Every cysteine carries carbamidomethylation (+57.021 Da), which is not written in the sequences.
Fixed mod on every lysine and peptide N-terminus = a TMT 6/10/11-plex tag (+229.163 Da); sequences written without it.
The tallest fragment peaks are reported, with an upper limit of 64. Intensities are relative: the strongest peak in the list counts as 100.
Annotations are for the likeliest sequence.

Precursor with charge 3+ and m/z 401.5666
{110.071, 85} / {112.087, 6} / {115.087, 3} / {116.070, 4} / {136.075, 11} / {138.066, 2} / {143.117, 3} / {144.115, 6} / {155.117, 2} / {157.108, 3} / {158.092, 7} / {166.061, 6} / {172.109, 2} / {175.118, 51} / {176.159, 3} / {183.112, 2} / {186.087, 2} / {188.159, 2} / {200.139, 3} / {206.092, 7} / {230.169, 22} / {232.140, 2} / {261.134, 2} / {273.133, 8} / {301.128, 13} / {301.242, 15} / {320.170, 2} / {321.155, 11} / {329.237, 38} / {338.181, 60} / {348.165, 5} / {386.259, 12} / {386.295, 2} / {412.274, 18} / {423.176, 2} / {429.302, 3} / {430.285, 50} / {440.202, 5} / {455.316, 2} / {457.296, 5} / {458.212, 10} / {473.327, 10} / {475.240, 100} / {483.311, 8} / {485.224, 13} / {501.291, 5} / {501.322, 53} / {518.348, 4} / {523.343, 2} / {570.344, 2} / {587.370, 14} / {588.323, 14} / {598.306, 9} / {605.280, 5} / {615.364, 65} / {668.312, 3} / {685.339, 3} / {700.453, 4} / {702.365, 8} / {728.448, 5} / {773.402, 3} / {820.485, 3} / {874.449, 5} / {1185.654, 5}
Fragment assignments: {"175.118": "y1 +R", "338.181": "y2 +Y", "475.240": "y3 +H", "588.323": "y4 +I", "702.365": "y5 +N", "773.402": "y6 +A", "874.449": "y7 +T", "329.237": "b1 +V", "430.285": "b2 +T", "501.322": "b3 +A", "615.364": "b4 +N", "728.448": "b5 +I", "157.108": "y1-H2O", "158.092": "y1-NH3", "320.170": "y2-H2O", "321.155": "y2-NH3", "458.212": "y3-NH3", "685.339": "y5-NH3", "412.274": "b2-H2O", "483.311": "b3-H2O", "301.242": "a1", "473.327": "a3", "587.370": "a4", "700.453": "a5", "186.087": "int AN", "273.133": "int HY-CO", "301.128": "int HY", "110.071": "imm(H)", "112.087": "imm(R-NH3)", "136.075": "imm(Y)", "230.169": "intact tag"}
Suggested sequence: VTANIHYR
Estimated probability: 0.99
Formula: C51[13C]4H88N15[15N]O14; Mass error: +0.8 ppm; Bond coverage: 7 of 7; Residues whose order the peaks leave open: none

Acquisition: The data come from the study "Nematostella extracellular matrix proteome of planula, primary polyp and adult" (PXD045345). Sample origin: Nematostella vectensis. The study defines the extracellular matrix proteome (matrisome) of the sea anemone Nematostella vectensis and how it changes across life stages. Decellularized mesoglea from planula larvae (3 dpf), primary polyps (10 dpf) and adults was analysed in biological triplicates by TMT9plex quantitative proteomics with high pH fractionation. Experimental condition: material: decellularized mesoglea (extracellular matrix). Proteolysis: trypsin. Acquired on Q Exactive.